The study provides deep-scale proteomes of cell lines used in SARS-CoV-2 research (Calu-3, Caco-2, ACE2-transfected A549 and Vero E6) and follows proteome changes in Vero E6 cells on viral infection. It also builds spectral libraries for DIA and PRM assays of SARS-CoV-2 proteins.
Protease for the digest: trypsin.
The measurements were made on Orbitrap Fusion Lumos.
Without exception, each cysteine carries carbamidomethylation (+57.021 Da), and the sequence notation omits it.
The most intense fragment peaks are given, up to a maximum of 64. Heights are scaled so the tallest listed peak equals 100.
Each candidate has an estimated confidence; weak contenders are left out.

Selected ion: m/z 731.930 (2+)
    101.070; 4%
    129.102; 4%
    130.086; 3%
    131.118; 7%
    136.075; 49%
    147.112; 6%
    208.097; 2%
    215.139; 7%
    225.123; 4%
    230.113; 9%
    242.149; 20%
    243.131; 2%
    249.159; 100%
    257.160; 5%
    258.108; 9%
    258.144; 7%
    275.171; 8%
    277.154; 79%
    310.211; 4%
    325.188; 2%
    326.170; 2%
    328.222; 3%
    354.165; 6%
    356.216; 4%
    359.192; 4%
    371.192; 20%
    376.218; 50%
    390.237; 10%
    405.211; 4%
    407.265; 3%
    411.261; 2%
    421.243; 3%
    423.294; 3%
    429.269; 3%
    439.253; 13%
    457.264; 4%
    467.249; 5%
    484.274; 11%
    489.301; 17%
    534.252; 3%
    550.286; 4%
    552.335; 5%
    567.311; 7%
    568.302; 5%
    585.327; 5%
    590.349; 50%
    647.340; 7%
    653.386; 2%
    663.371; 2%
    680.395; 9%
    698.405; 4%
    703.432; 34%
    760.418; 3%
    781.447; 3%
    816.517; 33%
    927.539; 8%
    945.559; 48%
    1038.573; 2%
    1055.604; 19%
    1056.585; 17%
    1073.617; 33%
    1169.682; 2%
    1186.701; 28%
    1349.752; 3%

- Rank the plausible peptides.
  LYLQELITITQK (prob. 99%)

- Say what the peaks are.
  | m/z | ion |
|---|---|
| 101.07 | imm(Q) |
| 129.10 | y1-H2O |
| 130.09 | y1-NH3 |
| 136.08 | imm(Y) |
| 147.11 | y1 |
| 215.14 | internal-IT |
| 225.12 | internal-EL-H2O |
| 230.11 | internal-TQ |
| 242.15 | internal-LQ |
| 243.13 | internal-EL |
| 249.16 | a2 |
| 257.16 | y2-H2O |
| 258.11 | internal-QE |
| 258.14 | y2-NH3 |
| 275.17 | y2 |
| 277.15 | b2 |
| 310.21 | internal-LIT-H2O |
| 328.22 | internal-LIT |
| 356.22 | internal-ELI |
| 359.19 | y3-NH3 |
| 371.19 | internal-LQE |
| 376.22 | y3 |
| 390.24 | b3 |
| 405.21 | internal-YLQ |
| 429.27 | internal-ITIT |
| 457.26 | internal-ELIT |
| 484.27 | internal-LQEL |
| 489.30 | y4 |
| 534.25 | internal-YLQE |
| 590.35 | y5 |
| 647.34 | b5 |
| 703.43 | y6 |
| 760.42 | b6 |
| 816.52 | y7 |
| 927.54 | y8-H2O |
| 945.56 | y8 |
| 1055.60 | y9-H2O |
| 1056.59 | y9-NH3 |
| 1073.62 | y9 |
| 1169.68 | y10-NH3 |
| 1186.70 | y10 |
| 1349.75 | y11 |

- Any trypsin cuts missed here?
  Zero missed sites.

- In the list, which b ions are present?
  b2, b3, b5 and b6.